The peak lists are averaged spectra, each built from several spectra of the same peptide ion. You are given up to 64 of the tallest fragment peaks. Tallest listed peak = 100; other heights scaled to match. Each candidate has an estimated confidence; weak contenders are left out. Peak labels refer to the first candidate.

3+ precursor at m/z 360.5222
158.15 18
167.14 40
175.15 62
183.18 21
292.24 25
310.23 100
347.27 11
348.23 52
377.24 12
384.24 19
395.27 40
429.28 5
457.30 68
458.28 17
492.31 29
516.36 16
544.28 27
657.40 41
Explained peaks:
y2 +YK 310.23
y3 +F 457.30
b4 395.27
y2-H2O 292.24
b2-H2O 183.18
y3+i 458.28
Candidate: ISGHIDFYK (90%)
Modifications: none; Share of listed intensity explained: 45%; Backbone bonds with an ion: 3 of 8; Order not fixed by the main ion series: I1-H4, I5-D6, Y8-K9

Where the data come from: The sample was taken from Zea mays. Spectra were acquired by HCD fragmentation. Low-resolution MS/MS; allow 0.5 m/z on fragment masses.